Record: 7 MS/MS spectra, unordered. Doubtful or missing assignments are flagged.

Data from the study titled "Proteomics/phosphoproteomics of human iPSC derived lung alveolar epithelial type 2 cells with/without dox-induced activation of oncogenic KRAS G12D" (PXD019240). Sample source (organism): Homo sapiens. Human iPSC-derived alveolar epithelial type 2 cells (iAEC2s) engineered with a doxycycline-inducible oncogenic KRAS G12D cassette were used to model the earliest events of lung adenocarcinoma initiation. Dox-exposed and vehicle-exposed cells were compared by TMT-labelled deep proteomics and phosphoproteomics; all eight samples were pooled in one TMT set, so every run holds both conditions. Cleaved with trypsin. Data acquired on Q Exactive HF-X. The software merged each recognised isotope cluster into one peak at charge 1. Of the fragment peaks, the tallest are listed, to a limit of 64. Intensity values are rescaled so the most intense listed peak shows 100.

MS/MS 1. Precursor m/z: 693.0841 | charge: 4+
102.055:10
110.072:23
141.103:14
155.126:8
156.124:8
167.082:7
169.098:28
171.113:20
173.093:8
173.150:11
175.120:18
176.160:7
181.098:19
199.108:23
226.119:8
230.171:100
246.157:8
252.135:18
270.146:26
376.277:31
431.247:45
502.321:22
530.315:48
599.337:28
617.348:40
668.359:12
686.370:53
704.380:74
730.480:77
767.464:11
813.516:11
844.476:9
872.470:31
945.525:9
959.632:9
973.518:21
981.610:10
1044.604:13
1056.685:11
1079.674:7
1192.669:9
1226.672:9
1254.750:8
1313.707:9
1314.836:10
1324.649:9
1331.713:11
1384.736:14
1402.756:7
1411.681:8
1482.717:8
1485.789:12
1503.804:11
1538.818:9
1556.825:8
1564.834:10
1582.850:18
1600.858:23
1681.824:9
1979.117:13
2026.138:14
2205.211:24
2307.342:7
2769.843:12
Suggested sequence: [+229.1629]-SNVSSPATPTASSSS[+79.9663]STT[+79.9663]PTRK[+229.1629]
Match probability: 0.15
Could also be: [+229.1629]-SNVSSPATPTASSS[+79.9663]SSTT[+79.9663]PTRK[+229.1629] (confidence 0.10); [+229.1629]-SNVSSPATPTASS[+79.9663]SSSTT[+79.9663]PTRK[+229.1629] (confidence 0.10); [+229.1629]-SNVSSPATPTAS[+79.9663]SSSSTT[+79.9663]PTRK[+229.1629] (confidence 0.10)
Observed mass: 2768.307 Da
Fragment matches, taking the likeliest candidate: 376.277 y1; 730.480 y4; 431.247 b2; 530.315 b3; 617.348 b4; 704.380 b5; 872.470 b7; 973.518 b8; 813.516 y5-H3PO4; 599.337 b4-H2O; 686.370 b5-H2O; 502.321 a3; 844.476 a7; 945.525 a8; 252.135 int(PAT-H2O); 270.146 int(PAT); 230.171 intact tag

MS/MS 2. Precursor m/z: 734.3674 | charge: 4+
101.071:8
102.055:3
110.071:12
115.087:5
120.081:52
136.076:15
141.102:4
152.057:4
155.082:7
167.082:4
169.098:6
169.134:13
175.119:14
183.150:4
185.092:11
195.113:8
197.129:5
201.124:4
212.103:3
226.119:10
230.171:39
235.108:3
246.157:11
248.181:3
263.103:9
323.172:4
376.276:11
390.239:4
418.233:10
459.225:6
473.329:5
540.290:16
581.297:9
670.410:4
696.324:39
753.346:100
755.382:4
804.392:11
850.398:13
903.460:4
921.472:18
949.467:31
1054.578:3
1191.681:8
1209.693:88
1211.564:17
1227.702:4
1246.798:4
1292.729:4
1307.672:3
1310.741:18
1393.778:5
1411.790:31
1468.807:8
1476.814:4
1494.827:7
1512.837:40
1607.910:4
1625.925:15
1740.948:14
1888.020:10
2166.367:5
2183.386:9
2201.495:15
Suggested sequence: [+229.1629]-GMYDGPVFDLTTTPK[+229.1629]GGTPAGS[+79.9663]AR
Match probability: 0.85
Could also be: [+229.1629]-GMYDGPVFDLTTTPK[+229.1629]GGT[+79.9663]PAGSAR (confidence 0.10)
Precursor mass error: +0.2 ppm
Observed mass: 2933.440 Da
Fragment matches, taking the likeliest candidate: 175.119 y1; 246.157 y2; 1307.672 y11; 755.382 y13 2+; 418.233 b2; 581.297 b3; 696.324 b4; 753.346 b5; 850.398 b6; 949.467 b7; 1211.564 b9; 540.290 y6-H3PO4; 1209.693 y11-H3PO4; 1310.741 y12-H3PO4; 1411.790 y13-H3PO4; 1512.837 y14-H3PO4; 1625.925 y15-H3PO4; 1740.948 y16-H3PO4; 1888.020 y17-H3PO4; 390.239 a2; 921.472 a7; 141.102 int(PA-CO); 155.082 int(GP); 169.098 int(PA); 169.134 int(PV-CO); 197.129 int(PV); 226.119 int(PAG); 235.108 int(FD-CO); 263.103 int(FD); 459.225 int(PVFD); 670.410 int(PK[+229.1629]GGT); 120.081 immonium F; 136.076 immonium Y; 230.171 intact tag

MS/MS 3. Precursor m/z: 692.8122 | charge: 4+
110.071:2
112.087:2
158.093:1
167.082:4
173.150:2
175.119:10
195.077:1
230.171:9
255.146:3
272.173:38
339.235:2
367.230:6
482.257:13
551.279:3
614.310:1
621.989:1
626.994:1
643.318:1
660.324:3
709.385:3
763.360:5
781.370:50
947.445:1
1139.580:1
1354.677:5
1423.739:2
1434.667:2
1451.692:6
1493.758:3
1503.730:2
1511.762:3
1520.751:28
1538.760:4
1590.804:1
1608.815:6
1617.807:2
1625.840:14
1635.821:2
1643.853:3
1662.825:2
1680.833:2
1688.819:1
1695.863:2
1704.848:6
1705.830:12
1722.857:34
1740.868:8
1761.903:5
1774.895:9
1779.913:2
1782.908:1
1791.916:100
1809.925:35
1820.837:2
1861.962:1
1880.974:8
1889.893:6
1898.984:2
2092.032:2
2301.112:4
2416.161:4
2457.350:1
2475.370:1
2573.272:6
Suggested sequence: [+229.1629]-HDSPDPS[+79.9663]PPRRPQHNSSGAS[+79.9663]PR
Match probability: 0.50
Could also be: [+229.1629]-HDS[+79.9663]PDPSPPRRPQHNSSGAS[+79.9663]PR (confidence 0.25)
Observed mass: 2767.220 Da
Fragment matches, taking the likeliest candidate: 175.119 y1; 272.173 y2; 367.230 b1; 482.257 b2; 781.370 b5; 158.093 y1-NH3; 255.146 y2-NH3; 643.318 y7-H3PO4; 1625.840 y15-H3PO4; 1889.893 y17-H3PO4; 551.279 b3-H2O; 763.360 b5-H2O; 947.445 b7-H3PO4; 339.235 a1; 110.071 immonium H; 112.087 immonium R-NH3; 230.171 intact tag

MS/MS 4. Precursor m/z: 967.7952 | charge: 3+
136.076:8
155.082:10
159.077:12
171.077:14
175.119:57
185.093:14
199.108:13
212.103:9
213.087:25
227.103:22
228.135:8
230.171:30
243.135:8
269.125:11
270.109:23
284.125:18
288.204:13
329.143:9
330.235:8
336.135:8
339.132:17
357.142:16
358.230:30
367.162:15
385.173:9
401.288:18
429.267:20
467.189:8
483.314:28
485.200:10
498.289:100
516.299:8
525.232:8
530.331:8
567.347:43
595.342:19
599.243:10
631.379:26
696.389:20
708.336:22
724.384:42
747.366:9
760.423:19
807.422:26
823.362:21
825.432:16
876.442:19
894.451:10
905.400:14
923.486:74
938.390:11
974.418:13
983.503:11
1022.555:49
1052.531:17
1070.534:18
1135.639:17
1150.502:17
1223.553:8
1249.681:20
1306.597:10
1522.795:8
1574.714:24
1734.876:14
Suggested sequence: [+229.1629]-QAS[+79.9663]PETSASPDGSQNLVYETELLR
Match probability: 0.98
Precursor mass error: -0.2 ppm
Observed mass: 2900.364 Da
Fragment matches: 175.119 y1; 288.204 y2; 401.288 y3; 530.331 y4; 631.379 y5; 760.423 y6; 923.486 y7; 1022.555 y8; 1135.639 y9; 1249.681 y10; 358.230 b1; 429.267 b2; 498.289 b3-H3PO4; 595.342 b4-H3PO4; 724.384 b5-H3PO4; 825.432 b6-H3PO4; 905.400 b6-H2O; 983.503 b8-H3PO4; 1070.534 b9-H3PO4; 1150.502 b9-H2O; 330.235 a1; 159.077 int(SA); 185.093 int(SP); 199.108 int(PE-CO); 213.087 int(PD); 227.103 int(PE); 228.135 int(NL); 243.135 int(EL); 270.109 int(PDG); 357.142 int(SPDG); 485.200 int(PDGSQ); 599.243 int(PDGSQN); 136.076 immonium Y; 230.171 intact tag

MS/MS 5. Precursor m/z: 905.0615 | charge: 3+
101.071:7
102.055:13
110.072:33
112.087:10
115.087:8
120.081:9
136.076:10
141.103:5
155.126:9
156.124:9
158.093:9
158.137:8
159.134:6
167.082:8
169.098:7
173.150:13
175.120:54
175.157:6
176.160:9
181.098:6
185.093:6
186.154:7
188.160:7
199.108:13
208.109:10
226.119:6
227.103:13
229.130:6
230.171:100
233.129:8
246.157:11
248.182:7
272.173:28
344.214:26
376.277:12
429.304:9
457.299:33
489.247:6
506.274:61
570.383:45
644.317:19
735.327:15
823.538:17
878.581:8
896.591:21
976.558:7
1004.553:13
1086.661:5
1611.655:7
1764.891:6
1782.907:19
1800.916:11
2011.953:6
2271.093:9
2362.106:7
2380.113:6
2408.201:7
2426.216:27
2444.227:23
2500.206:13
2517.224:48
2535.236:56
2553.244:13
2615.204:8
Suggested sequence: [+229.1629]-NLLPRT[+79.9663]PTC[+57.0215]QSSTDC[+57.0215]S[+79.9663]PYAR
Match probability: 0.85
Precursor mass error: -0.5 ppm
Observed mass: 2712.163 Da
Fragment matches: 175.120 y1; 246.157 y2; 506.274 y4; 344.214 b1; 457.299 b2; 570.383 b3; 823.538 b5; 1004.553 b6; 158.093 y1-NH3; 229.130 y2-NH3; 489.247 y4-NH3; 735.327 y6-H3PO4; 1611.655 y14-H3PO4; 1782.907 b14-H3PO4; 429.304 a2; 976.558 a6; 101.071 immonium Q; 112.087 immonium R-NH3; 136.076 immonium Y; 230.171 intact tag

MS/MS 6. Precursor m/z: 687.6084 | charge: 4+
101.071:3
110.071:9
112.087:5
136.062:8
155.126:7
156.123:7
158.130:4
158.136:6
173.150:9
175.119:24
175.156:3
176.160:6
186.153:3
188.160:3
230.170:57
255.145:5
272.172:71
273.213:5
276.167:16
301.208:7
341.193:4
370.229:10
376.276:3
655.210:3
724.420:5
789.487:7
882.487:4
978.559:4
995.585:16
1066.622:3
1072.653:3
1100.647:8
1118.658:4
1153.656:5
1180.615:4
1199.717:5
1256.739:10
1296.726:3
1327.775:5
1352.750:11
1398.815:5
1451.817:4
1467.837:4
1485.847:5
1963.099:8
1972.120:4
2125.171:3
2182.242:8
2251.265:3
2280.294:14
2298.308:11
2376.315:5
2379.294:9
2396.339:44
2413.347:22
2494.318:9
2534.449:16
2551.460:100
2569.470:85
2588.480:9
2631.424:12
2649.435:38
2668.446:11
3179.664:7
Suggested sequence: [+229.1629]-AS[+79.9663]GK[+229.1629]TSQVGAASAPAK[+229.1629]ES[+79.9663]PR
Match probability: 0.95
Precursor mass error: +0.7 ppm
Observed mass: 2746.404 Da
Fragment matches: 175.119 y1; 272.172 y2; 301.208 b1; 882.487 b4; 255.145 y2-NH3; 341.193 y3-H3PO4; 995.585 y7-H3PO4; 1066.622 y8-H3PO4; 1153.656 y9-H3PO4; 1352.750 y12-H3PO4; 1451.817 y13-H3PO4; 2125.171 y17-H3PO4; 2182.242 y18-H3PO4; 370.229 b2-H3PO4; 1100.647 b7-H3PO4; 1180.615 b7-H2O; 1199.717 b8-H3PO4; 1256.739 b9-H3PO4; 1327.775 b10-H3PO4; 1398.815 b11-H3PO4; 1485.847 b12-H3PO4; 273.213 a1; 101.071 immonium Q; 112.087 immonium R-NH3; 230.170 intact tag

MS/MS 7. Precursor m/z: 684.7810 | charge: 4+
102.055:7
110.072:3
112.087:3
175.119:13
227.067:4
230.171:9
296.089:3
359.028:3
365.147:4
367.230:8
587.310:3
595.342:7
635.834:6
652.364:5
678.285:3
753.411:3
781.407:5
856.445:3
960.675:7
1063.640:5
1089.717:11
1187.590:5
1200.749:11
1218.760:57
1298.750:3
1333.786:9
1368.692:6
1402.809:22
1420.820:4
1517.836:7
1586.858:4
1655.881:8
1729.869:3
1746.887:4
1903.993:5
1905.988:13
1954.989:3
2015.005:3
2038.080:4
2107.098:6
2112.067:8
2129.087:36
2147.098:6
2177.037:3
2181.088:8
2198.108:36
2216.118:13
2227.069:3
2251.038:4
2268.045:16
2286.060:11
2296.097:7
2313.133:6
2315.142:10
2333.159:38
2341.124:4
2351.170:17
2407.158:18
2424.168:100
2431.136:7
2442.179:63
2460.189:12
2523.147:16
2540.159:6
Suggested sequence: [+229.1629]-HLDGEEDGSS[+79.9663]DQSQAS[+79.9663]GTTGGRR
Match probability: 0.15
Could also be: [+229.1629]-HLDGEEDGS[+79.9663]SDQSQAS[+79.9663]GTTGGRR (confidence 0.15); [+229.1629]-HLDGEEDGSS[+79.9663]DQS[+79.9663]QASGTTGGRR (confidence 0.10); [+229.1629]-HLDGEEDGS[+79.9663]SDQS[+79.9663]QASGTTGGRR (confidence 0.10)
Observed mass: 2735.095 Da
Fragment matches, taking the likeliest candidate: 175.119 y1; 367.230 b1; 595.342 b3; 652.364 b4; 781.407 b5; 1187.590 y12-H3PO4; 753.411 a5; 102.055 immonium E; 110.072 immonium H; 112.087 immonium R-NH3; 230.171 intact tag